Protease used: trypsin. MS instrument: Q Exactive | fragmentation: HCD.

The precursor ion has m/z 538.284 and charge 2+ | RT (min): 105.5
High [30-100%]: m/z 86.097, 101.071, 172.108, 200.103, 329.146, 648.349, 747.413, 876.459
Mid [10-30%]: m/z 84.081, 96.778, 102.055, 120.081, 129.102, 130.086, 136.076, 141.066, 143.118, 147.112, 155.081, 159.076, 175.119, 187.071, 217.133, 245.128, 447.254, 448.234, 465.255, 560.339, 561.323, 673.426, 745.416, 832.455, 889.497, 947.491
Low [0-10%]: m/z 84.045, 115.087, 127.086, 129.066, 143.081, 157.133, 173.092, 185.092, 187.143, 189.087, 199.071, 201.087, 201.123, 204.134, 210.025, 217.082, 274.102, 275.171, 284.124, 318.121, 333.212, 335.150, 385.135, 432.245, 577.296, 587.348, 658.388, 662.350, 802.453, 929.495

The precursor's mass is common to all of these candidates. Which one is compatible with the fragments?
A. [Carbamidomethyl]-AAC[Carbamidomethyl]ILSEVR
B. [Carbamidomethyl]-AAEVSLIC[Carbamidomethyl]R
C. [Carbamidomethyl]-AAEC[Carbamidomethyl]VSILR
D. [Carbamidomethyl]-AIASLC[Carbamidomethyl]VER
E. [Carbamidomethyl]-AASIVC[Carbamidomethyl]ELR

B. Matched b and y ion counts: 5 for A, 11 for B, 7 for C, 3 for D and 5 for E.

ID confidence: 85%
Identified fragments:
a2 172.108
a1 101.071
y7 876.459
immonium L/I 86.097
y5 648.349
b2 200.103
y6 747.413
b3 329.146
y1 175.119
y8 947.491
immonium E 102.055
y4 561.323
y3 448.234
internal SL 201.123
immonium E-H2O 84.045
y2 335.150
internal AE 201.087
y2-NH3 318.121
b1 129.066
y8-H2O 929.495
internal AE-CO 173.092